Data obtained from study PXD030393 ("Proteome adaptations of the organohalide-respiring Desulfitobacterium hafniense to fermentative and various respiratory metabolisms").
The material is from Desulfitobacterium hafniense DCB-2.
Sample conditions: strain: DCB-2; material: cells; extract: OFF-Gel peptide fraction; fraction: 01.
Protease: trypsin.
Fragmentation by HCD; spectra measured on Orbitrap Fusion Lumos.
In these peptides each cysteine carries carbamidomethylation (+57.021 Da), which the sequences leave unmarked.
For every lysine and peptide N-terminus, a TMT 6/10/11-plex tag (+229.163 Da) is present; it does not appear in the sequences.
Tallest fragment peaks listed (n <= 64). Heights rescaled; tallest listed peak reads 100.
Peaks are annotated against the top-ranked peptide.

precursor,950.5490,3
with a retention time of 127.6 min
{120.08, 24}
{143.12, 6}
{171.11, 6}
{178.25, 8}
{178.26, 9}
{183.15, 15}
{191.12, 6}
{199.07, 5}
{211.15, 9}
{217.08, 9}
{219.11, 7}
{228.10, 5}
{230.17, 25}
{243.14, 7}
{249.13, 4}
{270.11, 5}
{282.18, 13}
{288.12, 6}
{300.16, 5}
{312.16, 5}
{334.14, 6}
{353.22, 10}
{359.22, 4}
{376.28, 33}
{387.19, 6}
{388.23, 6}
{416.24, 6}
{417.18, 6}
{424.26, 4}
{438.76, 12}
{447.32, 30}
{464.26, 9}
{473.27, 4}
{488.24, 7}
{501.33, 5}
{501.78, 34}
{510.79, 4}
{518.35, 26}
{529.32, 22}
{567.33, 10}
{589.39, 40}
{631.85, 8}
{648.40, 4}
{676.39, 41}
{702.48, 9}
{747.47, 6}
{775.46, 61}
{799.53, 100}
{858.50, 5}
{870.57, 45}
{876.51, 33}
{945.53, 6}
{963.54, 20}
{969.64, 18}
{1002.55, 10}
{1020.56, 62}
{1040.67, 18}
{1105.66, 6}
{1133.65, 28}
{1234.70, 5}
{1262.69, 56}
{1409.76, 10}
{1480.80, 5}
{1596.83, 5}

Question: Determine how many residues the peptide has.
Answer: Peptide length = 24 residues.

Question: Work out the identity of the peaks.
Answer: 376.28 -> y1 +K, 447.32 -> y2 +A, 518.35 -> y3 +A, 589.39 -> y4 +A, 702.48 -> y5 +I, 799.53 -> y6 +P, 870.57 -> y7 +A, 969.64 -> y8 +V, 1040.67 -> y9 +A, 359.22 -> b1 +E, 416.24 -> b2 +G, 529.32 -> b3 +I, 676.39 -> b4 +F, 775.46 -> b5 +V, 876.51 -> b6 +T, 963.54 -> b7 +S, 1020.56 -> b8 +G, 1133.65 -> b9 +L, 1262.69 -> b10 +E, 1409.76 -> b11 +F, 1480.80 -> b12 +A, 858.50 -> b6-H2O, 945.53 -> b7-H2O, 1002.55 -> b8-H2O, 501.33 -> a3, 648.40 -> a4, 747.47 -> a5, 1105.66 -> a9, 1234.70 -> a10, 143.12 -> int(GI-CO), 171.11 -> int(GI), 183.15 -> int(PI-CO), 191.12 -> int(FA-CO), 199.07 -> int(DT-H2O), 211.15 -> int(PI), 217.08 -> int(DT), 219.11 -> int(FA), 243.14 -> int(LE), 270.11 -> int(ADT-H2O), 282.18 -> int(API), 288.12 -> int(ADT), 300.16 -> int(GLE), 334.14 -> int(FAD), 353.22 -> int(APIA), 387.19 -> int(SGLE), 424.26 -> int(PIAAA), 120.08 -> imm. F, 230.17 -> whole tag

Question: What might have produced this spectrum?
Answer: EGIFVTSGLEFADTLAVAPIAAAK (0.99)

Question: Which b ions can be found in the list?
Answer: b1, b2, b3, b4, b5, b6, b7, b8, b9, b10, b11 and b12.

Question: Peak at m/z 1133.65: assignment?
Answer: At m/z 1133.65 the ion is b9, which denotes the first 9 residues (EGIFVTSGL), charge 1+.